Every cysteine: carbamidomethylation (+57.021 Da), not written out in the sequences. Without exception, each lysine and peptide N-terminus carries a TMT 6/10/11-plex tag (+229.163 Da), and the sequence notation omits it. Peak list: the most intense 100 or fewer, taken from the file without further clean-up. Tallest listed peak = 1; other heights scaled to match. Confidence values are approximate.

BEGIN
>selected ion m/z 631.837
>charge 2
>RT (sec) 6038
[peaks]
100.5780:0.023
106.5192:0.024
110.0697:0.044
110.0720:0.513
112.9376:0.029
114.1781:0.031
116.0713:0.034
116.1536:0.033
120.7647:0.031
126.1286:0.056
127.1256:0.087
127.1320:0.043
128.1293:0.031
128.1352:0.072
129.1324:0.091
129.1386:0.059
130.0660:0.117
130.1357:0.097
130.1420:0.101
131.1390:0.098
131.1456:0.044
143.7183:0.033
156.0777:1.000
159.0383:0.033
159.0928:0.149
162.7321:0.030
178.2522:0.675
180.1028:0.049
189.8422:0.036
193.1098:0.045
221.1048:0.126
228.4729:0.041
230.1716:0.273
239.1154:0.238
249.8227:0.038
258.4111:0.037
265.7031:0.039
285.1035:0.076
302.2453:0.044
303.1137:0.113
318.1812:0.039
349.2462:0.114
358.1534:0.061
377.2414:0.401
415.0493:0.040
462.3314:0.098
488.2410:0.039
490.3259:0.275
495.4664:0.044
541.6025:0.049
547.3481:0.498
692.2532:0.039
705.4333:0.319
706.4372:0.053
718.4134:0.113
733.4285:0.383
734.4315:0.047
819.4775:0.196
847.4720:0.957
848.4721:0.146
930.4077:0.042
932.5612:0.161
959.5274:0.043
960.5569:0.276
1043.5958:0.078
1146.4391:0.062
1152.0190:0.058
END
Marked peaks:
156.0777,y1
303.1137,y2
377.2414,b1
490.3259,b2
547.3481,b3
733.4285,b4
847.4720,b5
960.5569,b6
239.1154,y2-CH4SO
285.1035,y2-H2O
1043.5958,b7-CH4SO
349.2462,a1
462.3314,a2
705.4333,a4
819.4775,a5
932.5612,a6
358.1534,int(GWN)
110.0720,immonium H
159.0928,immonium W
230.1716,intact tag
126.1286,reporter
127.1256,reporter
127.1320,reporter
128.1293,reporter
128.1352,reporter
129.1324,reporter
129.1386,reporter
130.1357,reporter
130.1420,reporter
131.1390,reporter
131.1456,reporter
706.4372,a4 isotope
734.4315,b4 isotope
848.4721,b5 isotope
Rank 1: FIGWNLM(ox)H
Certainty: 0.99
Modifications: oxidation on M7 | Molecular formula: C57[13C]4H88N13[15N]O13S | Calculated monoisotopic mass: 1261.6481 Da | Bond coverage: 7 of 7 | Organism: Desulfitobacterium hafniense | Cleavage: one end was not made by the enzyme | Order not fixed by the main ion series: none

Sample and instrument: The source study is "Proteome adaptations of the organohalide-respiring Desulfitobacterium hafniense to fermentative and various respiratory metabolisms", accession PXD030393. Sample source (organism): Desulfitobacterium hafniense DCB-2. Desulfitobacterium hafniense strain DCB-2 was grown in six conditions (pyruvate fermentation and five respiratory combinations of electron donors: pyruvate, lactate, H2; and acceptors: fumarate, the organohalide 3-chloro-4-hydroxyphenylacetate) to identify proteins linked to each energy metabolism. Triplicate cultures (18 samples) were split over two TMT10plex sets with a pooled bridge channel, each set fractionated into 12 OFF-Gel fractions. Conditions of this sample: strain: DCB-2; material: cells; extract: OFF-Gel peptide fraction; fraction: 10. Peptides were produced with trypsin as the protease. Data were collected with HCD fragmentation on Orbitrap Fusion Lumos.